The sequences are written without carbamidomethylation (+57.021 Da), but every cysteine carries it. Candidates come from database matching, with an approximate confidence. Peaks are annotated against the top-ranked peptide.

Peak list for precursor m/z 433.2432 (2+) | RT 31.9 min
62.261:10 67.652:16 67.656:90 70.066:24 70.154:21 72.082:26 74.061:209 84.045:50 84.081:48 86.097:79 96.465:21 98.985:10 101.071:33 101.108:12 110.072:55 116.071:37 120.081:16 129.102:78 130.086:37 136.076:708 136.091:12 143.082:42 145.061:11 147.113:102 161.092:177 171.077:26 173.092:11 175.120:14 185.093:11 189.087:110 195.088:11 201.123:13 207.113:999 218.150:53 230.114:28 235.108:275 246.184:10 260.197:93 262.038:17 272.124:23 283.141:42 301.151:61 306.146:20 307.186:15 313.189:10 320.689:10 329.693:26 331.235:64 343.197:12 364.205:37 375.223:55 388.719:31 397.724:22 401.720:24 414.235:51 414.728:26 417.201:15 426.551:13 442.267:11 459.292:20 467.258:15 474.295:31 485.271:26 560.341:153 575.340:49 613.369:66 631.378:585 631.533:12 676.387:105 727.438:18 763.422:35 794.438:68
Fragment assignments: 147.113: y1, 218.150: y2, 331.235: y3, 459.292: y4, 560.341: y5, 631.378: y6, 794.438: y7, 397.724: y7²⁺, 235.108: b2, 306.146: b3, 129.102: y1-H2O, 130.086: y1-NH3, 201.123: y2-NH3, 442.267: y4-NH3, 613.369: y6-H2O, 307.186: y6-H2O²⁺, 388.719: y7-H2O²⁺, 207.113: a2, 173.092: internal AT, 230.114: internal TQ, 283.141: internal ATQ-H2O, 301.151: internal ATQ, 313.189: internal QLA, 343.197: internal TQL, 414.235: internal ATQL, 74.061: imm(T), 84.045: imm(Q-NH3), 84.081: imm(K-NH3), 86.097: imm(L/I), 101.071: imm(Q), 101.108: imm(K), 136.076: imm(Y)
Sequence: AYATQLAK
Reliability: secure, 99%
Also possible: nothing close
PTMs: none
Elemental formula: C39H64N10O12
Monoisotopic mass: 864.4705 Da
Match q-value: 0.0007
Further peaks fit a co-eluting peptide: TSTTVDLK (2+), giving 189.087: b2, 260.197: y2, 375.223: y3, 474.295: y4, 575.340: y5, 676.387: y6, 763.422: y7

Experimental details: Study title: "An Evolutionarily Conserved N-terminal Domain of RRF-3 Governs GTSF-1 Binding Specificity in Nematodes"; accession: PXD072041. The study covers Caenorhabditis briggsae and Pristionchus pacificus. Experimental condition: material: whole animals (gravid adults); genotype: wild type; treatment: IgG control (rabbit IgG); time: adult; extract: immunoprecipitation. Enzymatic digestion was performed using trypsin. These are HCD spectra acquired on Q Exactive Plus.